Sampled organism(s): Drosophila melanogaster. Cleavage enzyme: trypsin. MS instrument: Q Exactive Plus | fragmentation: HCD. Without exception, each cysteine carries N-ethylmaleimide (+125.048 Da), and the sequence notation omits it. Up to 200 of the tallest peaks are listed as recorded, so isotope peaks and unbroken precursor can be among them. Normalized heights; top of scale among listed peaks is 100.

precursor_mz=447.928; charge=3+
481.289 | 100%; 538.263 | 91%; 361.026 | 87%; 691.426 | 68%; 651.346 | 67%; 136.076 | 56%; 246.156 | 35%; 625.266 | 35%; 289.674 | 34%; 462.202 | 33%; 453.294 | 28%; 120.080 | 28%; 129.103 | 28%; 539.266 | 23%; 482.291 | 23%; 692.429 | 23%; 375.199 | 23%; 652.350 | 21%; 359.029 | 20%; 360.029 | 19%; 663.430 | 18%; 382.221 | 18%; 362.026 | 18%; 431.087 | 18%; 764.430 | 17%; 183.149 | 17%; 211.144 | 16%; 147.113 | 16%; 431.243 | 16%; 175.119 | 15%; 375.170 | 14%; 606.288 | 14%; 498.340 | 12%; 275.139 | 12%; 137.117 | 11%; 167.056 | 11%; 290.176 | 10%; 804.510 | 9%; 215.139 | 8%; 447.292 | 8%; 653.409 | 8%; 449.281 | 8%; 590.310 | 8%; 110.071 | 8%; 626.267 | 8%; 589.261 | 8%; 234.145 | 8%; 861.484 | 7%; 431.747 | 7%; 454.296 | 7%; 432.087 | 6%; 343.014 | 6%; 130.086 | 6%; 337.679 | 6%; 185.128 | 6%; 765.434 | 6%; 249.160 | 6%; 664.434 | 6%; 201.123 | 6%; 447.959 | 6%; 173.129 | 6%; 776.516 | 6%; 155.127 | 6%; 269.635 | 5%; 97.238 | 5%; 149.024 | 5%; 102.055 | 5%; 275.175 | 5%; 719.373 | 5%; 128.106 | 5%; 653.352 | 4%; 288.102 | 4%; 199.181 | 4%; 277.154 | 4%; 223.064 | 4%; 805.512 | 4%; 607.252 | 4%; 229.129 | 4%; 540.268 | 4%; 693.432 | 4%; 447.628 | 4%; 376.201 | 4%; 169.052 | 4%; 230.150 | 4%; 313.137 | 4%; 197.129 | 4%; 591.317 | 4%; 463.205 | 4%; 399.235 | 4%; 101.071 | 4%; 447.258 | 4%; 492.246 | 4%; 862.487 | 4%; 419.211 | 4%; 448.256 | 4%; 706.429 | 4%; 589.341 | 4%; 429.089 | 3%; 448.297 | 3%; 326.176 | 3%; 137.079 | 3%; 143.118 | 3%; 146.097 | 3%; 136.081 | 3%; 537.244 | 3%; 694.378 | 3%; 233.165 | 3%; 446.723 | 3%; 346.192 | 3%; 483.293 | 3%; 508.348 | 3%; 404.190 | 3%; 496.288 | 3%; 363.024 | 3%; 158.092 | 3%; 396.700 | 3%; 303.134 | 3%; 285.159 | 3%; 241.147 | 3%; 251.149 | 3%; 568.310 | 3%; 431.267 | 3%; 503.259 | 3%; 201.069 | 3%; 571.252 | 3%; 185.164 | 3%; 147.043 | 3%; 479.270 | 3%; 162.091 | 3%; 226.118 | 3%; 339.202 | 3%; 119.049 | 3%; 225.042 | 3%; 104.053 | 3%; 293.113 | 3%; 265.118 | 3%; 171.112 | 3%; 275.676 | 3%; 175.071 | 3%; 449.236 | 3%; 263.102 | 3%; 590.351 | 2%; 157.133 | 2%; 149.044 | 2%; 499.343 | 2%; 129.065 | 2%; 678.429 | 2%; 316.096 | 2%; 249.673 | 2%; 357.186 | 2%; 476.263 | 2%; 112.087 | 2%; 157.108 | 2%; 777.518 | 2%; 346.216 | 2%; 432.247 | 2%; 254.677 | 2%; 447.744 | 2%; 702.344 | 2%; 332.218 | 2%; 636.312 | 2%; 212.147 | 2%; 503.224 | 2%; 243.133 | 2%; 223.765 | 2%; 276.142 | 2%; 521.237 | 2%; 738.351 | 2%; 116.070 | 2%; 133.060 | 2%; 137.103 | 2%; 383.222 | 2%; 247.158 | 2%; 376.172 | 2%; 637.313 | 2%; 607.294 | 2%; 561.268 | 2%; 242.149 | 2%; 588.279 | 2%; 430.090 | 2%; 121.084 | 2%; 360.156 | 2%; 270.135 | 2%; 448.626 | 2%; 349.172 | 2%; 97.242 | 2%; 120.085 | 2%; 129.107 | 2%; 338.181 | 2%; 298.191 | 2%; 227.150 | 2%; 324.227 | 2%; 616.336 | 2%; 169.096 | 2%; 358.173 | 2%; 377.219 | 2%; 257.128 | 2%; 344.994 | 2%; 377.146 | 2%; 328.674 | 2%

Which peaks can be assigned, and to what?
175.119 y1 +R, 246.156 y2 +A, 375.199 y3 +E, 538.263 y4 +Y, 269.635 y4 2+, 651.346 y5 +I, 326.176 y5 2+, 764.430 y6 +L, 861.484 y7 +P, 431.243 y7 2+, 382.221 b4, 481.289 b5 +V, 241.147 b5 2+, 289.674 b6 2+ +P, 691.426 b7 +L, 346.216 b7 2+, 804.510 b8 +I, 157.108 y1-H2O, 158.092 y1-NH3, 229.129 y2-NH3, 357.186 y3-H2O, 358.173 y3-NH3, 521.237 y4-NH3, 453.294 a5, 663.430 a7, 776.516 a8, 101.071 AG-CO internal, 129.065 AG internal, 169.096 PA internal, 183.149 PL-CO internal, 197.129 VP internal, 211.144 PL internal, 226.118 PAG internal, 249.160 IY-CO internal, 265.118 YE-CO internal, 277.154 IY internal, 293.113 YE internal, 324.227 PLI internal, 616.336 PLIYE internal, 102.055 imm E, 112.087 imm R-NH3, 136.076 imm Y, 137.079 imm Y iso1, 212.147 PL internal iso1, 247.158 y2 iso1, 270.135 y4 2+ iso1, 290.176 b6 2+ iso1, 376.201 y3 iso1, 383.222 b4 iso1, 431.747 y7 2+ iso1, 432.247 y7 2+ iso2, 454.296 a5 iso1, 482.291 b5 iso1, 483.293 b5 iso2, 539.266 y4 iso1, 540.268 y4 iso2, 652.350 y5 iso1, 653.352 y5 iso2, 664.434 a7 iso1, 692.429 b7 iso1, 693.432 b7 iso2, 765.434 y6 iso1, 777.518 a8 iso1, 805.512 b8 iso1, 862.487 y7 iso1

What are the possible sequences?
RPAGVPLIYEAR
Probability: 0.99
Apparently also in the isolation window: TKFDNLYSCK, charge 3, m/z 448.55; its peaks: 147.113 y1, 230.150 b2, 375.170 y2, 377.219 b3, 462.202 y3, 492.246 b4, 606.288 b5, 625.266 y4, 719.373 b6, 738.351 y5